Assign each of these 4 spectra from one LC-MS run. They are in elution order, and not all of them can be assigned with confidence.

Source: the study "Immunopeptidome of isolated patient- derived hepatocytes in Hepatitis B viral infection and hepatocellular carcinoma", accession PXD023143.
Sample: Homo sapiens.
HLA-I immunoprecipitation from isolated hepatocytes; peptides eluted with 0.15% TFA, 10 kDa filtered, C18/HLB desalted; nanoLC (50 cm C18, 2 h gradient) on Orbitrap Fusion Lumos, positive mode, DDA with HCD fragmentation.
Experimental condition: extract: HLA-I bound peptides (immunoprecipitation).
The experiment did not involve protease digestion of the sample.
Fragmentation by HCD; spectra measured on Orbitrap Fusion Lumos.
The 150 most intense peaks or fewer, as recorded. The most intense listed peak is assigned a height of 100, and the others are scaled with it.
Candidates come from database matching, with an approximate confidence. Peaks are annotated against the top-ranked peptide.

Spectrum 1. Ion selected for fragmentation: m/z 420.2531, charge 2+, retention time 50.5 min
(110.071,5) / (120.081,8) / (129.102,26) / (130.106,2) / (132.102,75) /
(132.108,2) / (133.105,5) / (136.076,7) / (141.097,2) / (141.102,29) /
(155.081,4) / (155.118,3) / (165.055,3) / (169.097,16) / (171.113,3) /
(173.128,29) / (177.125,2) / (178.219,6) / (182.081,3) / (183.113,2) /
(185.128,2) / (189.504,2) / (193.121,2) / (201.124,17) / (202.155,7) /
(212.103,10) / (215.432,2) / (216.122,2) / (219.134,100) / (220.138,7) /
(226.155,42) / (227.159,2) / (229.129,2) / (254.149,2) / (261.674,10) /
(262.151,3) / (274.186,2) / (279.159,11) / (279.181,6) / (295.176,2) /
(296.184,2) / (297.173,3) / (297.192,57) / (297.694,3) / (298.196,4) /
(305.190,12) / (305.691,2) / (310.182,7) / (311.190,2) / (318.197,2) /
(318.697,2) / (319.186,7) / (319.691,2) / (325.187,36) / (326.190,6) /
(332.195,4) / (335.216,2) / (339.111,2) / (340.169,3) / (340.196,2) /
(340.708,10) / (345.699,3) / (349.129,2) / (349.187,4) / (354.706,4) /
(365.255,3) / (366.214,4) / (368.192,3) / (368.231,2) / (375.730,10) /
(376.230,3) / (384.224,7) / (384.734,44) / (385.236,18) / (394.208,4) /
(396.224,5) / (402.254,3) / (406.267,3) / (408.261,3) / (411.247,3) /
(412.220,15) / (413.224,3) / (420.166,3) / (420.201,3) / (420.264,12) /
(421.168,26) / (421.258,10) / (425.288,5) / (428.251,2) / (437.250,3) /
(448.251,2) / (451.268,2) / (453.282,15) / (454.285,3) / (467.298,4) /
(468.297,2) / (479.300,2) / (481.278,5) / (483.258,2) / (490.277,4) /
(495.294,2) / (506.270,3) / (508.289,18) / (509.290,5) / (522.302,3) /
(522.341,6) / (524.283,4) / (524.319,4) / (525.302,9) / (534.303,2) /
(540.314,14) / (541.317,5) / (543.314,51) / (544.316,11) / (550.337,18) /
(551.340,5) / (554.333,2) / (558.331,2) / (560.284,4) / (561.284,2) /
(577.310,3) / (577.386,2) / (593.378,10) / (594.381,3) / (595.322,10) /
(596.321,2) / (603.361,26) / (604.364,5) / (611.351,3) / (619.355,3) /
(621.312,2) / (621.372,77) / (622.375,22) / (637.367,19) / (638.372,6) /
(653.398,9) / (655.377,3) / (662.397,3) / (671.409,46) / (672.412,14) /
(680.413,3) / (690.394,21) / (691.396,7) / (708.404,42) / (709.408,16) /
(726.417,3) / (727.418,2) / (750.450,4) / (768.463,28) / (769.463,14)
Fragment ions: no assignments
Top candidate: no reliable match

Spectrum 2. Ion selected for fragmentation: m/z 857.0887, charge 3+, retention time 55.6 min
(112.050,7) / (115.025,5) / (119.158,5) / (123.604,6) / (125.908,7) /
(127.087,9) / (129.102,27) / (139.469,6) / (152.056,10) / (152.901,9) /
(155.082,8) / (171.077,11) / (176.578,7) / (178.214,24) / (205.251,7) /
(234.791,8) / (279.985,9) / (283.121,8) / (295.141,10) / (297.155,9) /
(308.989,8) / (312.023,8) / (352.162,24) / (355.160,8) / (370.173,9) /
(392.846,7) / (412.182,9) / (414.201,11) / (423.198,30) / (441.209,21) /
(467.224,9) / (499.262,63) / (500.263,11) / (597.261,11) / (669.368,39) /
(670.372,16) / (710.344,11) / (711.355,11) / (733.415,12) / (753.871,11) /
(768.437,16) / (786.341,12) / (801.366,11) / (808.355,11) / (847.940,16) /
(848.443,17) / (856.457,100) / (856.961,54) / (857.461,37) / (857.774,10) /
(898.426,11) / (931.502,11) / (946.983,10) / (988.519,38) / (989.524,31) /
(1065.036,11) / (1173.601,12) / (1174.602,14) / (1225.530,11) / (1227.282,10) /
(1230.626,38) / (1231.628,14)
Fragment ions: no assignments
Top candidate: none found

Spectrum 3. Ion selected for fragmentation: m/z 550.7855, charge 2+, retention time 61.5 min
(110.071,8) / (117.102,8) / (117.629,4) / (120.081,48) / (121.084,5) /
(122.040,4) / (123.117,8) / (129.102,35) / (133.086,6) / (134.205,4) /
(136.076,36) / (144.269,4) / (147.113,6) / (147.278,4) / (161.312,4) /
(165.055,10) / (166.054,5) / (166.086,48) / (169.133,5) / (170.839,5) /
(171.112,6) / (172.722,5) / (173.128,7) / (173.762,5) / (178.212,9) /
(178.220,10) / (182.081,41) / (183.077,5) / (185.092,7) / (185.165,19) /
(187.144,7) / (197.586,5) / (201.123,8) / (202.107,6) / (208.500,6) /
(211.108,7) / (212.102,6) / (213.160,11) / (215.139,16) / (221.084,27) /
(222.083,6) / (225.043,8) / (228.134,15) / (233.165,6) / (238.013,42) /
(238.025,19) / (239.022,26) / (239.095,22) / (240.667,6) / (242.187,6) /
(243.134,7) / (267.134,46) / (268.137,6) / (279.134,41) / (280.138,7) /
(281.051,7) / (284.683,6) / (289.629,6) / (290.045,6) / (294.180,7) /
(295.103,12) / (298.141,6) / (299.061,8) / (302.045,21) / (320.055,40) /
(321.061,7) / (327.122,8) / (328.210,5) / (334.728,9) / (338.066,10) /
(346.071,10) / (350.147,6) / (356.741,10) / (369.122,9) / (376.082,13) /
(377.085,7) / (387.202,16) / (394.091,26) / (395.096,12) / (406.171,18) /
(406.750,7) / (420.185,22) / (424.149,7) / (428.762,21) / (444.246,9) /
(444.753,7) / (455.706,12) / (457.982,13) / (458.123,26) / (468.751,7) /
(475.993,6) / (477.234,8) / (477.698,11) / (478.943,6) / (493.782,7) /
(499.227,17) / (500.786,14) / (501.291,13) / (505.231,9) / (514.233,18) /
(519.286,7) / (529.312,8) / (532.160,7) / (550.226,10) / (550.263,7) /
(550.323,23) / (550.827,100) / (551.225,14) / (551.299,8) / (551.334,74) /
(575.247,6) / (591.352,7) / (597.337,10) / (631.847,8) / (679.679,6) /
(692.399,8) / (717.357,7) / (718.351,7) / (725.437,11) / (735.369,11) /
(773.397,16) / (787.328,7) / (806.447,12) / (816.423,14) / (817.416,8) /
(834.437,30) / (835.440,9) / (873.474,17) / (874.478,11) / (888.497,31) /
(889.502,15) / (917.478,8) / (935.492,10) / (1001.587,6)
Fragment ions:
- 120.081: imm F
- 121.084: imm F isotope
- 136.076: imm Y
- 166.086: y1
- 242.187: b2
- 267.134: y2
- 268.137: y2 isotope
- 717.357: b6-H2O
- 735.369: b6
- 806.447: a7
- 816.423: b7-H2O
- 817.416: b7-NH3
- 834.437: b7
- 835.440: b7 isotope
- 917.478: b8-H2O
- 935.492: b8
Top candidate: KLNYDTVTF 90%
Cleavages seen: 4 of 8; Taxon: Homo sapiens

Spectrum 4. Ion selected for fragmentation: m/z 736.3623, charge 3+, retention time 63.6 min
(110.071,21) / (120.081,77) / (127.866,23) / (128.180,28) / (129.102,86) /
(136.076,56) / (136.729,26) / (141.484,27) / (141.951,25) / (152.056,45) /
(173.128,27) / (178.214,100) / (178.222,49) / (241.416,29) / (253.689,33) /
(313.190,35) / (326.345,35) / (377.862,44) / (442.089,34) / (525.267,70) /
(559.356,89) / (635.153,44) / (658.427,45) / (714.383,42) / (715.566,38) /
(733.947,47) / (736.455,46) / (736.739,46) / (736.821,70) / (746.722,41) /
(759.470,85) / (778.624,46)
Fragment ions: no assignments
Top candidate: not identified